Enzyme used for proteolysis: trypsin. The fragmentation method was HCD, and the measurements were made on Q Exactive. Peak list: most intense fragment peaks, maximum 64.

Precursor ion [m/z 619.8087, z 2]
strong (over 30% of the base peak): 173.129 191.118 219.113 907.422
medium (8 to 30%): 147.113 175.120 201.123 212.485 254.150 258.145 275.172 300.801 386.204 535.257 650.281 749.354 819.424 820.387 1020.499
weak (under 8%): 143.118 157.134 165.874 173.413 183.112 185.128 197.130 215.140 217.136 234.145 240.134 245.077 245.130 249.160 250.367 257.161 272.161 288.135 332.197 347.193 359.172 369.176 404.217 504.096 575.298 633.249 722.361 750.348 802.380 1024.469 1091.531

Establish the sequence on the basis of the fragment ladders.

With m/z 619.8087 and charge 2+, the precursor has a neutral mass of 1237.603 Da.

The y series goes from the C-terminus, and its starting value is water plus a proton (19.018):
y1 147.113: +128.095 = K
y2 275.172: +128.059 = Q
y3 404.217: +129.045 = E
y4 535.257: +131.040 = M
y5 650.281: +115.024 = D
y6 749.354: +99.073 = V
y7 820.387: +71.033 = A
y8 907.422: +87.035 = S
y9 1020.499: +113.077 = L/I
y10 1091.531: +71.032 = A
Subtracting the last y ion from MH+: 147.08 = F

Reading from the N-terminal end, the b series starts at a proton (1.007):
b2 219.113: +218.106 = a gap that could be A + F
b3 332.197: +113.084 = L/I

With a calculated mass of 1237.601 Da, FALSAVDMEQK is the matched peptide. These steps cannot tell L from I.

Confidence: very strong, 99%
Fragment ions:
  147.11 y1
  157.13 int. AL-CO
  173.13 int. LS-CO
  183.11 int. LS-H2O
  185.13 int. AL
  191.12 a2
  201.12 int. LS
  219.11 b2
  254.15 int. ALS-H2O
  257.16 y2-H2O
  258.15 y2-NH3
  272.16 int. ALS
  275.17 y2
  332.20 b3
  386.20 y3-H2O
  404.22 y3
  535.26 y4
  633.25 y5-NH3
  650.28 y5
  749.35 y6
  802.38 y7-H2O
  820.39 y7
  907.42 y8
  1020.50 y9
  1091.53 y10